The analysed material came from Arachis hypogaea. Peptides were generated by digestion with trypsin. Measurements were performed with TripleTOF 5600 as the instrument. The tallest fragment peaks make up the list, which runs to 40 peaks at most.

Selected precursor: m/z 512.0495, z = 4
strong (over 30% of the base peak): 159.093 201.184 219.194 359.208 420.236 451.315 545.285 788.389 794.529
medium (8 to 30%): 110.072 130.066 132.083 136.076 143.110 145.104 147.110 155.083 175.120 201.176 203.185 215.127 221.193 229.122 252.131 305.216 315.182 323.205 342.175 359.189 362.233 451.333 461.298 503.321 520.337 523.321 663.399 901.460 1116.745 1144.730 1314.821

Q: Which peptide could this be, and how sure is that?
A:
1. (+304.21)-GK(+304.21)PPGVLGWWPSR [0.99]

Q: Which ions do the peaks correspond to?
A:
  155.083 int. PG
  159.093 immonium W
  175.120 y1
  342.175 y3-NH3
  359.208 y3
  362.233 b1
  545.285 y4
  788.389 y6
  794.529 b2
  901.460 y7
  1144.730 b6
  1314.821 b8

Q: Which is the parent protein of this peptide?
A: alpha-amylase (Ahy_B03g062616, A0A444ZUQ8), residues 786 to 798.

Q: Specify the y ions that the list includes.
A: y1, y3, y4, y6 and y7.